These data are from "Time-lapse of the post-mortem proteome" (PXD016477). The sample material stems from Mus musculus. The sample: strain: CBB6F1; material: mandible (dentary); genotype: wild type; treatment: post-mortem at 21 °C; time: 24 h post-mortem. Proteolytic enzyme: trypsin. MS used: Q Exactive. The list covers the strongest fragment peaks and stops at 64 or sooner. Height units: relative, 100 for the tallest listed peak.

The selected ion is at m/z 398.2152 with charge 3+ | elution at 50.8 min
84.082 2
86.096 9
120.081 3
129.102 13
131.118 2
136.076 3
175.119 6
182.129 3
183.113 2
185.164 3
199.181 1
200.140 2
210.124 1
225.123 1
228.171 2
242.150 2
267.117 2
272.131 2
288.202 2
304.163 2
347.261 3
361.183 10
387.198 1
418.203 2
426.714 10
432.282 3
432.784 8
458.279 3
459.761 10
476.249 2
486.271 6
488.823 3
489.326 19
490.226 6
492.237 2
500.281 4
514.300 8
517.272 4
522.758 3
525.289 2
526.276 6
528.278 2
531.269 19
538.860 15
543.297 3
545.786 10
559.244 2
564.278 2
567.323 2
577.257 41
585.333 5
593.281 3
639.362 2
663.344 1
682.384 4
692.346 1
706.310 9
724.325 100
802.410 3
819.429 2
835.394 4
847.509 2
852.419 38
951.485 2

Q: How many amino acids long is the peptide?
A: 10 residues.

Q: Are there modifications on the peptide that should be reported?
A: Modifications to report: none.

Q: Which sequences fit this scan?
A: LQVKFSEGER
Probability correct: 99%

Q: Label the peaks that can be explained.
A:
y1	175.119
y2	304.163
y3	361.183
y4	490.226
y5	577.257
y6	724.325
y7	852.419
y7(2+)	426.714
y8	951.485
y8(2+)	476.249
b2	242.150
y5-H2O	559.244
y6-H2O	706.310
y7-NH3	835.394
y7-NH3(2+)	418.203
y9-H2O(2+)	531.269
b2-NH3	225.123
VK internal	228.171
K-NH3 immonium	84.082
L/I immonium	86.096
F immonium	120.081